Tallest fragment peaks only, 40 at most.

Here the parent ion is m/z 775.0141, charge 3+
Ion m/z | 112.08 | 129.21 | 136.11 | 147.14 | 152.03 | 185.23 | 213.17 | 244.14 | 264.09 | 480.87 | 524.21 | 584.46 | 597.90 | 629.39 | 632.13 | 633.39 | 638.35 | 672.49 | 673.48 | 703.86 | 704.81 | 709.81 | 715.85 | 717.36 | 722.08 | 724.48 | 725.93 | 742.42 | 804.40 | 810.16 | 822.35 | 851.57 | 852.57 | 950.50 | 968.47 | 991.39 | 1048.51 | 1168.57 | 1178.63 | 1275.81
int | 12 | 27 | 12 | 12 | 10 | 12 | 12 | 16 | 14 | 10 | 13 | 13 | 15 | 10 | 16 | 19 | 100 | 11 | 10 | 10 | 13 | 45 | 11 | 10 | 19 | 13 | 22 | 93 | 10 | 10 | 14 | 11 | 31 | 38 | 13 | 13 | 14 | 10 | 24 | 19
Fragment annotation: no ion series assigned
Proposed peptides: unidentified

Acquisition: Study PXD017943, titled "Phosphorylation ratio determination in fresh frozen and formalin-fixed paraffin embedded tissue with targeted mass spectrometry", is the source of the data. Organism: Homo sapiens. Sample details: material: fresh frozen brain tissue; clinical group: glioblastoma multiforme. Instrument = Orbitrap Fusion Lumos. Fragment tolerance: 0.5 m/z.